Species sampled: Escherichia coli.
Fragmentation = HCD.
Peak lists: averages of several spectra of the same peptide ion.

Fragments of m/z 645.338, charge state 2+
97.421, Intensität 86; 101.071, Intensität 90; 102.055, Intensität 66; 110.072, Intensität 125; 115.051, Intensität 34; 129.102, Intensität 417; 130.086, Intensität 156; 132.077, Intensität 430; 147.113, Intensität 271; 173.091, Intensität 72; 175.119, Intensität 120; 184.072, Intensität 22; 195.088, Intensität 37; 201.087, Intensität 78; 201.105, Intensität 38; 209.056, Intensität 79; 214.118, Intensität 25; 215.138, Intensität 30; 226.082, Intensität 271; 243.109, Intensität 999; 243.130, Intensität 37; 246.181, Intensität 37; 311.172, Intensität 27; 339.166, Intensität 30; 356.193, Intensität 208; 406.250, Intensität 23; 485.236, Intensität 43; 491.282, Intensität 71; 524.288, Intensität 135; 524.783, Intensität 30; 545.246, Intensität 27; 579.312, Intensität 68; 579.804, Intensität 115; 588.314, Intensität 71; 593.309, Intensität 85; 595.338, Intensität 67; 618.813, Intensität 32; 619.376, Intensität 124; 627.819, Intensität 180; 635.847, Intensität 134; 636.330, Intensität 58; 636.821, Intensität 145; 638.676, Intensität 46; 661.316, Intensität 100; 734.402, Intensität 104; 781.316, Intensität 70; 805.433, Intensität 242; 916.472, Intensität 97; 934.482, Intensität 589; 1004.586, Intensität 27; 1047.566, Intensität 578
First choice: NQIEADKSGTVK
Probability: 0.99
Elemental formula: C53H92N16O21
Monoisotopic mass: 1288.6623 Da
Matched intensity: 74%
Stretches of unproven order: S8-T10
Assignments:
- 243.11: b2
- 934.48: y9
- 1047.57: y10
- 129.10: y1-H2O
- 147.11: y1
- 226.08: b2-NH3
- 805.43: y8
- 356.19: b3
- 130.09: y1-NH3
- 636.82: precursor-NH3^2+
- 524.29: y10^2+
- 619.38: y6
- 579.80: y11-NH3^2+
- 734.40: y7
- 916.47: y9-H2O
- 101.07: immonium Q
- 201.09: int EA
- 173.09: int EA-CO
- 491.28: y5
- 588.31: y11^2+
- 579.31: y11-H2O^2+
- 102.06: immonium E
- 636.33: precursor-H2O^2+
- 485.24: b4
- 243.13: int IE
- 246.18: y2
- 339.17: b3-NH3
- 524.78: y10^2+ isotope
- 215.14: int IE-CO